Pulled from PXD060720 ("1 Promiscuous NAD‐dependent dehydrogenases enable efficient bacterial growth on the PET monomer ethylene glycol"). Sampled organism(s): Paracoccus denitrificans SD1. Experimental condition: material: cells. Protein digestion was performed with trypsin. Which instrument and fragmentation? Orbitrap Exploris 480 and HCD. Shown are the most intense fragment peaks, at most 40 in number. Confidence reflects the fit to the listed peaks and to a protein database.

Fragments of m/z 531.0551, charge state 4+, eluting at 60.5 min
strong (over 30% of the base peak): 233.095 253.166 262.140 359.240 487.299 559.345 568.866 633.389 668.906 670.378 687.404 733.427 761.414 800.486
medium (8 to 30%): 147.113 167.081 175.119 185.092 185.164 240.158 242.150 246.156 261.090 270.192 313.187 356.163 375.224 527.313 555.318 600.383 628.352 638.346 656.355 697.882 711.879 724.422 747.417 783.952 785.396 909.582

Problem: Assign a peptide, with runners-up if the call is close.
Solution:
* LRPGMTEAEARPIVLQIAR (0.99)

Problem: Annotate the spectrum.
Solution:
175.119 y1
233.095 internal MT
242.150 internal LQ
246.156 y2
253.166 b2-NH3
270.192 b2
313.187 internal QIA
359.240 y3
487.299 y4
568.866 y10^2
600.383 y5
633.389 y11^2
638.346 b6-H2O
656.355 b6
668.906 y12^2
711.879 b13^2
724.422 y13-H2O^2
733.427 y13^2
761.414 b14^2
783.952 y14^2
785.396 b7
909.582 y8
Likely also present: EMLQALIDK (2+), giving y1 147.113, b2 261.090, y2 262.140, y3 375.224, y5 559.345, y6 687.404, y7 800.486